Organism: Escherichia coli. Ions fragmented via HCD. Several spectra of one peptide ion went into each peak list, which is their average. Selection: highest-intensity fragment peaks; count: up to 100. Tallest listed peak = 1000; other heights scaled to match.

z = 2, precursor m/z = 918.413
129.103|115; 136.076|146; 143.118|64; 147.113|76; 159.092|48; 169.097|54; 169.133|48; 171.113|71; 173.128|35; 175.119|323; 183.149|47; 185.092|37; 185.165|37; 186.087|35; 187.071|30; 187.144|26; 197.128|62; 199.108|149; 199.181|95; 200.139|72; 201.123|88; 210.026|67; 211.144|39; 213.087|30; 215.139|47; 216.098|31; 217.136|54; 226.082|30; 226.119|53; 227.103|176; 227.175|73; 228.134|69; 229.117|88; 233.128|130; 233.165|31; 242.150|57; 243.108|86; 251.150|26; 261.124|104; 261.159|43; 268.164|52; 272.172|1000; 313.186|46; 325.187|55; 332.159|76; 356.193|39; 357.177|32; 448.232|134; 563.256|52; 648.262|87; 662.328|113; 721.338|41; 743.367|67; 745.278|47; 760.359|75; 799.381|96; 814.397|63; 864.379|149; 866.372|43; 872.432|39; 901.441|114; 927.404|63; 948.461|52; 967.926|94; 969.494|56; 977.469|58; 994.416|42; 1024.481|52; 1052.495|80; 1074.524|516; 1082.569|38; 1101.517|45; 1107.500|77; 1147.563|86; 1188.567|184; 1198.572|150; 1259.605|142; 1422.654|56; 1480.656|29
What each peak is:
1074.524,y9+
175.119,y1+
1188.567,y10+
864.379,y7+
136.076,imm Y
1259.605,y11+
448.232,y3+
662.328,y5+
648.262,b7+
332.159,int. PYA
760.359,y13++
977.469,y8+
1422.654,y12+
325.187,int. NPL
563.256,y4+
159.092,imm W
745.278,b8-NH3+
Top hit: GSGDPYANPLSDVDWSR 0.99
PTMs: none
Order taken from the database: G1-D4, S11-D12, W15-S16